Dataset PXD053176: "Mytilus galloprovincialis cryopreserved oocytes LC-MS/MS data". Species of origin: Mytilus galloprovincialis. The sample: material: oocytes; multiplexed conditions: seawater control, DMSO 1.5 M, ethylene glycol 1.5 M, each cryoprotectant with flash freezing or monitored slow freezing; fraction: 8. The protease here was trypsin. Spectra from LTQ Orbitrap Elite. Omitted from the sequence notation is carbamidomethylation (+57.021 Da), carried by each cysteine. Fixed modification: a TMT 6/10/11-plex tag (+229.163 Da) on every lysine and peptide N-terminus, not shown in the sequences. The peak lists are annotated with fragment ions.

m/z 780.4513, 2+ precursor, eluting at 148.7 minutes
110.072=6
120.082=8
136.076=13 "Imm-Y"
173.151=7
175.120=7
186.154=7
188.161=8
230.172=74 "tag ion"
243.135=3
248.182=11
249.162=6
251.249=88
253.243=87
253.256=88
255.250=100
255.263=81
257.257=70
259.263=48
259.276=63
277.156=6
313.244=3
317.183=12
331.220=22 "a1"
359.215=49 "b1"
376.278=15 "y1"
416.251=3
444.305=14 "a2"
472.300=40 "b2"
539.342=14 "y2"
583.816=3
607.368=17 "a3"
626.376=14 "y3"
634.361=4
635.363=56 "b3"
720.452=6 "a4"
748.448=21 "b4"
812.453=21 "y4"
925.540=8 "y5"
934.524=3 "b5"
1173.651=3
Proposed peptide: ELYIWSYK
Match probability: 99%
Mass error: +5.1 ppm
Matched intensity: 35%
Backbone bonds with an ion: 7 of 7